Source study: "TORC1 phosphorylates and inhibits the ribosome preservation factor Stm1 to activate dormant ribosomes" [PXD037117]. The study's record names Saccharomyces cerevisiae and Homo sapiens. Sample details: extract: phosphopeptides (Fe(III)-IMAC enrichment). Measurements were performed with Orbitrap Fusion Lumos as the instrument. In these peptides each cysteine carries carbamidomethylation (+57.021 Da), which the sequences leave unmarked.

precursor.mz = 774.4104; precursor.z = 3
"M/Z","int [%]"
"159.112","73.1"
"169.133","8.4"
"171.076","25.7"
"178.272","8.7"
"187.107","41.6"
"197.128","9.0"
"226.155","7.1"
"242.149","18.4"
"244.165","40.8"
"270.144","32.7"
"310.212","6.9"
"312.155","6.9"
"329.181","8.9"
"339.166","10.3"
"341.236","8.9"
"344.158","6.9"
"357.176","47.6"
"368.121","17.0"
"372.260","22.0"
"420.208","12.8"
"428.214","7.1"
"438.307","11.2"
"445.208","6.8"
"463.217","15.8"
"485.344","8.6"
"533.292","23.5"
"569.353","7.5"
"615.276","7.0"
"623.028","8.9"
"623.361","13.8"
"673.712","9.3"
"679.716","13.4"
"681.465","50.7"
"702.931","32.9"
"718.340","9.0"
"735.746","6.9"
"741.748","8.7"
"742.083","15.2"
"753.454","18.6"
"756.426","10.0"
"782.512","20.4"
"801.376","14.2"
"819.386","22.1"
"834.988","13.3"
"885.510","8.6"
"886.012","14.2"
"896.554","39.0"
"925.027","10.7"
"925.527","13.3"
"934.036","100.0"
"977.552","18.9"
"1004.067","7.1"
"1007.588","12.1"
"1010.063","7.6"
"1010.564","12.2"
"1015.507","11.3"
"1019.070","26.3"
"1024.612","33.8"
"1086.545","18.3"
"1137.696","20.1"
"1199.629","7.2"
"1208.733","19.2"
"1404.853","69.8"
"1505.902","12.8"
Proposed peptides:
- SVT[Phospho]SPTYTPVALQNTPVLKPK, probability 65%
- SVTS[Phospho]PTYTPVALQNTPVLKPK, probability 25%
- S[Phospho]VTSPTYTPVALQNTPVLKPK, probability 5%
The doubt is over which residue is modified.
Peak identities for the first candidate: 244.165 y2+; 372.260 y3+; 485.344 y4+; 681.465 y6+; 341.236 y6++; 782.512 y7+; 896.554 y8+; 1024.612 y9+; 1137.696 y10+; 569.353 y10++; 1208.733 y11+; 1404.853 y13+; 702.931 y13++; 1505.902 y14+; 753.454 y14++; 834.988 y15++; 885.510 y16++; 934.036 y17++; 977.552 y18++; 187.107 b2+; 368.121 b3+; 226.155 y2-H2O+; 1007.588 y9-NH3+; 925.027 y17-H2O++; 925.527 y17-NH3++; 1019.070 y19-H3PO4++; 270.144 b3-H3PO4+; 357.176 b4-H3PO4+; 718.340 b7-H3PO4+; 819.386 b8-H3PO4+; 1015.507 b10-H3PO4+; 1086.545 b11-H3PO4+; 1199.629 b12-H3PO4+; 159.112 a2+; 741.748 precursor-H3PO4+++; 169.133 internal-PV-CO; 197.128 internal-PV; 242.149 internal-LQ; 310.212 internal-PVL; 344.158 internal-QNT; 438.307 internal-PVLK; 463.217 internal-PTYT; 742.083 precursor-H3PO4+++ isotope; 886.012 y16++ isotope